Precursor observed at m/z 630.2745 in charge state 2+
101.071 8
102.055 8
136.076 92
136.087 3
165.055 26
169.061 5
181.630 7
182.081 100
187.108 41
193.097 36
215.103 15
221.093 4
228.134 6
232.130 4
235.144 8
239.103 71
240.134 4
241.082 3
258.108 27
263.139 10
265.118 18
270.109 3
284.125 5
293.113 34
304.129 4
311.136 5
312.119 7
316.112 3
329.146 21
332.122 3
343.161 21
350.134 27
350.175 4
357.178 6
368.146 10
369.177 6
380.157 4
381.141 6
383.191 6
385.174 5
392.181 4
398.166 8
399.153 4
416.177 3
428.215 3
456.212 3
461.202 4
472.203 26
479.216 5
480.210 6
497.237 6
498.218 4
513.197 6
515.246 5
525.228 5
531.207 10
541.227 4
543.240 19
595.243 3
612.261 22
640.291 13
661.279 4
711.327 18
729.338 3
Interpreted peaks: 182.081 y1 +Y, 239.103 y2 +G, 368.146 y3 +E, 531.207 y4 +Y, 215.103 b2 +DV, 343.161 b3 +Q, 472.203 b4 +E, 543.240 b5 +A, 729.338 b7 +SV, 221.093 y2-H2O, 350.134 y3-H2O, 513.197 y4-H2O, 525.228 b5-H2O, 612.261 b6-H2O, 711.327 b7-H2O, 187.108 a2, 515.246 a5, 228.134 VQ internal, 235.144 VY-CO internal, 258.108 QE internal, 263.139 VY internal, 265.118 YE-CO internal, 293.113 YE internal, 311.136 QEA-H2O internal, 329.146 QEA internal, 357.178 VQE internal, 392.181 VYE internal, 416.177 QEAS internal, 428.215 VQEA internal, 479.216 SVYE internal, 101.071 Q immonium, 102.055 E immonium, 136.076 Y immonium
Peptide call: DVQEASVYEGY
Confidence: 0.99
Lower-ranked matches: none
Calculated monoisotopic mass: 1258.5354 Da | Precursor error: -0.7 ppm | Bonds covered: 8 of 10 | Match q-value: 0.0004 | Observed mass: 1258.534 Da | Order not fixed by the main ion series: D1-V2, S6-V7

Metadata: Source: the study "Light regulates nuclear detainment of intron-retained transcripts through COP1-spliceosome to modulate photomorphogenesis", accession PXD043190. Taxonomy: Arabidopsis thaliana. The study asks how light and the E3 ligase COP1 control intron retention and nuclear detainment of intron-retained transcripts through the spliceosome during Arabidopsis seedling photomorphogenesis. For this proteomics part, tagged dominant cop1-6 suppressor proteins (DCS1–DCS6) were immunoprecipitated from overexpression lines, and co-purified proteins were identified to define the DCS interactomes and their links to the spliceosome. Sample details: genotype: DCS2 overexpression (YFP tag); treatment: immunoprecipitation bait DCS2 (YFP tag). Protease: trypsin. Fragment spectra were generated by HCD and measured on Orbitrap Fusion.